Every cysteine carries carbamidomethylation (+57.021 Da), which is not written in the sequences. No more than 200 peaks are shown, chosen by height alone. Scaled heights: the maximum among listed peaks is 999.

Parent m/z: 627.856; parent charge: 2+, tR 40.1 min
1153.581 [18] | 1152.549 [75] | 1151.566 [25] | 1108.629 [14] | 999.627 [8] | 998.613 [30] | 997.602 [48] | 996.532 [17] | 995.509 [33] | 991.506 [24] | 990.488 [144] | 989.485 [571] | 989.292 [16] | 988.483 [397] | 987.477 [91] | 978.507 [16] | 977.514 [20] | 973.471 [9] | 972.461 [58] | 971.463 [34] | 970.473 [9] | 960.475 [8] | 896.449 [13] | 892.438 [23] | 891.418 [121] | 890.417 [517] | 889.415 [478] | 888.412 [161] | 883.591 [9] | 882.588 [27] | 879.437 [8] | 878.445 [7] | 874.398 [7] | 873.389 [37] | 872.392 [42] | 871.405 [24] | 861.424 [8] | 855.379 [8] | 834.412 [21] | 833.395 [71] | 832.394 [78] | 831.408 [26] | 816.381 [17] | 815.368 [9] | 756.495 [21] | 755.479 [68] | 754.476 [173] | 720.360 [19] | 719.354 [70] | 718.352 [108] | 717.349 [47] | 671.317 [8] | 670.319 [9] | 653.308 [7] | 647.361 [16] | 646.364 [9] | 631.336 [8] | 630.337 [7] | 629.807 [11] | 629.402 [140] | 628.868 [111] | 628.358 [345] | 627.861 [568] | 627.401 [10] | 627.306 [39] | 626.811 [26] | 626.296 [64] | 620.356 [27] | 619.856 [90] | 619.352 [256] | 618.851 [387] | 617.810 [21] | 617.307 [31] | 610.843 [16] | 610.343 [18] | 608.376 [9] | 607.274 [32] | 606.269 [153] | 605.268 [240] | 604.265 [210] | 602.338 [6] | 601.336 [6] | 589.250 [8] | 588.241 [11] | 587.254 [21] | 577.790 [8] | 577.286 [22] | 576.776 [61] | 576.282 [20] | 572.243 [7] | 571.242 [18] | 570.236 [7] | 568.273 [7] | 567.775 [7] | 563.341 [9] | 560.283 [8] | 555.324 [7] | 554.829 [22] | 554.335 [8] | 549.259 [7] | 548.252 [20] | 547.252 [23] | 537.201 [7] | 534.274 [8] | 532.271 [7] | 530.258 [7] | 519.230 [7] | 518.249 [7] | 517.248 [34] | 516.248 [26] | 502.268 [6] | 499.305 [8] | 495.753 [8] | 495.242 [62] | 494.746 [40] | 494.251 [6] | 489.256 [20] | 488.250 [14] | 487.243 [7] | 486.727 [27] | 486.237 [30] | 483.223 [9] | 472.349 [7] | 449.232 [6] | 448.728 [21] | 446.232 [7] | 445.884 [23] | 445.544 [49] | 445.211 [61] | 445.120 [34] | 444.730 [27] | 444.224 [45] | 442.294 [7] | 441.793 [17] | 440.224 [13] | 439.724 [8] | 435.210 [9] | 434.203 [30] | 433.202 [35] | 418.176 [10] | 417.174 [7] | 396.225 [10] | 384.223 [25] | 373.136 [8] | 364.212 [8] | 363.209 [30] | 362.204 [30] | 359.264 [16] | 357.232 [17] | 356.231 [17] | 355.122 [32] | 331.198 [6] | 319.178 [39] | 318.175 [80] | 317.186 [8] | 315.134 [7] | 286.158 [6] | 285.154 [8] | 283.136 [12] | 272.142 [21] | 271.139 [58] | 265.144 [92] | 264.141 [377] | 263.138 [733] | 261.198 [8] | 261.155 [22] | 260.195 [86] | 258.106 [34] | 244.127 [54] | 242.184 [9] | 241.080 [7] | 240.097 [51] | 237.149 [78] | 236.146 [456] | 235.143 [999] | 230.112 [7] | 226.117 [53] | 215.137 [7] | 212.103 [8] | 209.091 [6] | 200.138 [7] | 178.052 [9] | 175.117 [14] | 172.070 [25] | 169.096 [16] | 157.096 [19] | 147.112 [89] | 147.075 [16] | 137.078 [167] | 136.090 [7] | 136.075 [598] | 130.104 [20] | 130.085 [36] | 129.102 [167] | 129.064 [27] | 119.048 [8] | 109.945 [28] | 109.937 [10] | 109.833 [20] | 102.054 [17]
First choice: EQDKPANLVLK
P(correct): 0.90
Calculated mass: 1253.6980 Da | Bonds covered: 8 of 10 | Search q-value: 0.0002 | Protein: Peptidyl-prolyl cis-trans isomerase (Ppil4, D4AEG3) | Residues: 342-352 | Taxon: Rattus norvegicus | Measured neutral mass: 1253.697 Da
Peak identities:
- a1, 102.054
- y1-H2O, 129.102
- y1-NH3, 130.085
- y1-H2O M+1, 130.104
- y1, 147.112
- a2, 230.112
- b2-H2O, 240.097
- b2-NH3, 241.080
- y2-H2O, 242.184
- b2, 258.106
- y2, 260.195
- y2 M+1, 261.198
- b3-H2O, 355.122
- y3, 359.264
- b3, 373.136
- b8-H2O^2, 439.724
- y8^2, 441.793
- y8^2 M+1, 442.294
- b8^2, 448.728
- b8^2 M+1, 449.232
- y4, 472.349
- b4-H2O, 483.223
- b9-H2O^2, 489.256
- y9^2, 499.305
- y10-H2O^2, 554.335
- y10-NH3^2, 554.829
- y10^2, 563.341
- prec-H2O^2, 618.851
- prec-H2O^2 M+1, 619.352
- prec-H2O^2 M+2, 619.856
- prec-H2O^2 M+3, 620.356
- y7, 754.476
- y7 M+1, 755.479
- b8-H2O, 878.445
- y8, 882.588
- y8 M+1, 883.591
- b8, 896.449
- b9-H2O, 977.514
- b9, 995.509
- y9, 997.602
- y9 M+1, 998.613
- y10-NH3, 1108.629

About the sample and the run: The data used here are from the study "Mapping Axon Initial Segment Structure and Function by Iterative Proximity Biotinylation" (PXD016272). The sample was sourced from Rattus norvegicus. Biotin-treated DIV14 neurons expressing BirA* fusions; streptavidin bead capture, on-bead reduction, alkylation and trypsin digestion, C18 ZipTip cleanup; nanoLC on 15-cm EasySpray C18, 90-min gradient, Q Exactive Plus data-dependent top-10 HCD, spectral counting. Sample conditions: strain: Sprague-Dawley; material: primary hippocampal neurons; extract: streptavidin pull-down of biotinylated proteins. The sample was digested using trypsin. MS2 fragmentation method: HCD.